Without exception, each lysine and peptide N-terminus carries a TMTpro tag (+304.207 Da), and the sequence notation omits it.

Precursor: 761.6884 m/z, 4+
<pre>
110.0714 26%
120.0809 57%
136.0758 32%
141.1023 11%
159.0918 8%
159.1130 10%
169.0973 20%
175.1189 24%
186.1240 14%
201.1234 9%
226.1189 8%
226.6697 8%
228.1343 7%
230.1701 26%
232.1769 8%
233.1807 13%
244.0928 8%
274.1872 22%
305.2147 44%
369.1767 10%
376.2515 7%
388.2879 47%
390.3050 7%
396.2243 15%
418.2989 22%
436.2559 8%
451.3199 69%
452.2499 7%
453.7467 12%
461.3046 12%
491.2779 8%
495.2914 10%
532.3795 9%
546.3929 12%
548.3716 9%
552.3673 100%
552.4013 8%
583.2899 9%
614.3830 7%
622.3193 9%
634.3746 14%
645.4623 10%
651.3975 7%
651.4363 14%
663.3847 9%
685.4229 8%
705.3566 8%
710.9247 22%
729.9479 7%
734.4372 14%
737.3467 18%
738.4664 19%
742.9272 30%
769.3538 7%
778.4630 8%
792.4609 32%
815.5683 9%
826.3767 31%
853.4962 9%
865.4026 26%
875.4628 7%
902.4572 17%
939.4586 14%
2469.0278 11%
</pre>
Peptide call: M[Oxidation]MANGILKVPAINVNDSVTK (0.60); alternatively MM[Oxidation]ANGILKVPAINVNDSVTK (0.30)
Protein match: Adenosylhomocysteinase (AHCY, P23526)
Observed mass: 3042.724 Da
Fragment assignments (best match):
tag ion 305.21
internal PAIN 396.22
y1 451.32
b1 452.25
internal PAINV 495.29
y2 552.37
b2 583.29
internal LKV 645.46
y3 651.44
y4 738.47
y5 853.50

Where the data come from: Sample origin: Homo sapiens. Experimental condition: strain: LNCaP; material: nuclear lysate. Proteins were digested with trypsin. For these measurements the instrument was Orbitrap Exploris 480 and fragmentation was done by HCD.